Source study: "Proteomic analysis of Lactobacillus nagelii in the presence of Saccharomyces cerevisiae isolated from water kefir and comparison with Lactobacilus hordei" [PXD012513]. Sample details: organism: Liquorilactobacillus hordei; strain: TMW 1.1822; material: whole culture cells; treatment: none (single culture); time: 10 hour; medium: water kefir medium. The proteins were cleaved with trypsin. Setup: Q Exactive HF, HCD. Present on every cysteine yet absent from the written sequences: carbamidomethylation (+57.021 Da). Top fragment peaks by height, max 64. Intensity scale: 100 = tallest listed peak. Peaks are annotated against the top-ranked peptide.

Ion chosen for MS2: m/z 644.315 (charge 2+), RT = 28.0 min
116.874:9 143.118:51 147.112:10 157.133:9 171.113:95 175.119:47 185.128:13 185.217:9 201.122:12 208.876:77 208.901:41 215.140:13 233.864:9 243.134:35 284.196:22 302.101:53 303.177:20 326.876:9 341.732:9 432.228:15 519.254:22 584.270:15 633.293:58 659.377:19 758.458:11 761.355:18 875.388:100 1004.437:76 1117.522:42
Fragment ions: 175.12 y1 | 303.18 y2 | 519.25 y4 | 633.29 y5 | 761.36 y6 | 875.39 y7 | 1004.44 y8 | 1117.52 y9 | 171.11 b2 | 284.20 b3 | 143.12 a2 | 157.13 internal AL-CO | 185.13 internal AL | 215.14 internal LE-CO | 243.13 internal LE
ID: VALENQNSEQR, very high
Mods: none
Molecular formula: C51H86N18O21
Monoisotopic mass: 1286.6215 Da
Share of listed intensity explained: 67%
Backbone bonds with an ion: 8 of 10
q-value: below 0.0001
Protein's organism: Liquorilactobacillus hordei
Observed mass: 1286.615 Da
Order not fixed by the main ion series: V1-A2, S8-E9